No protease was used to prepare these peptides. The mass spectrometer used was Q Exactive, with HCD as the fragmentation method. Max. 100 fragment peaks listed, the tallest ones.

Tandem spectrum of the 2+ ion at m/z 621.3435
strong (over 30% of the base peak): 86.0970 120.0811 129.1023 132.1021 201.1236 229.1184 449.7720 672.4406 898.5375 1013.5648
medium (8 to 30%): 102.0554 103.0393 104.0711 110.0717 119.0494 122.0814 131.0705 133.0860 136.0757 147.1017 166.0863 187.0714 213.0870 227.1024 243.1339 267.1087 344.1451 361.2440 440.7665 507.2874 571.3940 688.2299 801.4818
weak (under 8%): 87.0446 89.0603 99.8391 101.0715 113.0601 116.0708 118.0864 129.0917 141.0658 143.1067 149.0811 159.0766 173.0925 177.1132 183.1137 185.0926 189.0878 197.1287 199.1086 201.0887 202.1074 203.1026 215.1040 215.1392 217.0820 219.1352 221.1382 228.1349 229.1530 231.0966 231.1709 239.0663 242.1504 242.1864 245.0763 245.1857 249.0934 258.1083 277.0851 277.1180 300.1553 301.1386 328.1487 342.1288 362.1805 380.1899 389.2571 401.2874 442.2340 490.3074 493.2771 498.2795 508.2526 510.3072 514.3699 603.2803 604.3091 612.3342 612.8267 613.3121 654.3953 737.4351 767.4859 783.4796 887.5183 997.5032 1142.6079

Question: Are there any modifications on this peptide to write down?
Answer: The answer is no.

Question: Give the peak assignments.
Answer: 86.10 (imm. L/I), 102.06 (imm. E), 132.10 (y1), 141.07 (internal-TG-H2O), 159.08 (internal-TG), 185.09 (internal-DP-CO), 199.11 (internal-PE-CO), 201.12 (a2), 203.10 (internal-ET-CO), 213.09 (internal-DP), 217.08 (internal-ED-CO), 227.10 (internal-PE), 229.12 (b2), 231.10 (internal-ET), 245.08 (internal-ED), 245.19 (y2), 328.15 (internal-PET), 342.13 (internal-EDP), 344.15 (b3), 401.29 (y3), 440.77 (y8-H2O++), 449.77 (y8++), 498.28 (y9-H2O++), 507.29 (y9++), 514.37 (y4), 571.39 (y5), 612.33 (p-H2O++), 612.83 (p-NH3++), 672.44 (y6), 783.48 (y7-H2O), 801.48 (y7), 898.54 (y8), 997.50 (b9), 1013.56 (y9), 1142.61 (y10)

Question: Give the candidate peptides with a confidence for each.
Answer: VEDPETGLRLL [0.99]